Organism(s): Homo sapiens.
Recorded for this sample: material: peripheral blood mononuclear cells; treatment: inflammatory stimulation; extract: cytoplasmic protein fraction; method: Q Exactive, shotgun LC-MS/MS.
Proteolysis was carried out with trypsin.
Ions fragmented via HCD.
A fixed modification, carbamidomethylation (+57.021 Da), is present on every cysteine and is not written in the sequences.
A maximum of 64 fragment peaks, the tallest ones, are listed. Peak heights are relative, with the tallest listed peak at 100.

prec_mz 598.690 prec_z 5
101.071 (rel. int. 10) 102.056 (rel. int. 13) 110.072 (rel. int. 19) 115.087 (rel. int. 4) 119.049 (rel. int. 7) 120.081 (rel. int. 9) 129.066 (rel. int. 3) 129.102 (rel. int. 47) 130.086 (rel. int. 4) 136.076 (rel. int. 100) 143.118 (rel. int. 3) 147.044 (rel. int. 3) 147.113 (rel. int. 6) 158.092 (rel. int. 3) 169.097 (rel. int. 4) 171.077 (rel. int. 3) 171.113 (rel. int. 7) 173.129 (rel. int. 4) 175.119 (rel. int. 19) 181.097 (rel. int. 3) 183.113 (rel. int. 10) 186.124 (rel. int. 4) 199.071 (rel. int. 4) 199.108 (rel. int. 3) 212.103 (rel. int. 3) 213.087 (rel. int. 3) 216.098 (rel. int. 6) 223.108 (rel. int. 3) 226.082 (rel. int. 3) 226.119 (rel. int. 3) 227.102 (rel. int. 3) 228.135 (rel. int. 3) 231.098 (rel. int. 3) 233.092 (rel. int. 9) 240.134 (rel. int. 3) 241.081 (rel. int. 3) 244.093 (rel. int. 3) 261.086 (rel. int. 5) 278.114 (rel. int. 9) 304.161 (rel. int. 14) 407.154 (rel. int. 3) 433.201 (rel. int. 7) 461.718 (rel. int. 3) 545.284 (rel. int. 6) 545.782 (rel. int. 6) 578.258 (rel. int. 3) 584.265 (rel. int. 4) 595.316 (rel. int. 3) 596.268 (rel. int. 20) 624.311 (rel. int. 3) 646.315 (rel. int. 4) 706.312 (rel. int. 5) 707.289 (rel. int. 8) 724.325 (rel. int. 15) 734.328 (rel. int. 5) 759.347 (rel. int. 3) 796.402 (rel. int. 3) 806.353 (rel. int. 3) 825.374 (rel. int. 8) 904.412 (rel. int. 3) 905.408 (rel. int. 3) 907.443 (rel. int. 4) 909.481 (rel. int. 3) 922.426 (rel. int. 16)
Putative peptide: YNEESQKHAALSLSKEHNPTQYEER via the M+1 peak 0.90
Theoretical neutral mass: 2987.4009 Da; From protein: Integrin-linked kinase-associated serine/threonine phosphatase 2C (ILKAP, Q9H0C8); Precursor neutral mass: 2988.414 Da (M+1 peak)
Assignments:
* 101.071 = immonium Q
* 102.056 = immonium E
* 110.072 = immonium H
* 136.076 = immonium Y
* 158.092 = y1-NH3
* 171.113 = int(PT-CO)
* 175.119 = y1
* 181.097 = int(PT-H2O)
* 199.108 = int(PT)
* 212.103 = int(NP)
* 216.098 = int(SQ)
* 226.082 = int(NE-H2O)
* 244.093 = int(NE)
* 261.086 = b2-NH3
* 278.114 = b2
* 304.161 = y2
* 407.154 = b3
* 433.201 = y3
* 461.718 = y7 2+
* 578.258 = y4-H2O
* 596.268 = y4
* 706.312 = y5-H2O
* 724.325 = y5
* 759.347 = y12 2+
* 825.374 = y6
* 904.412 = y7-H2O
* 905.408 = y7-NH3
* 907.443 = y15-NH3 2+
* 922.426 = y7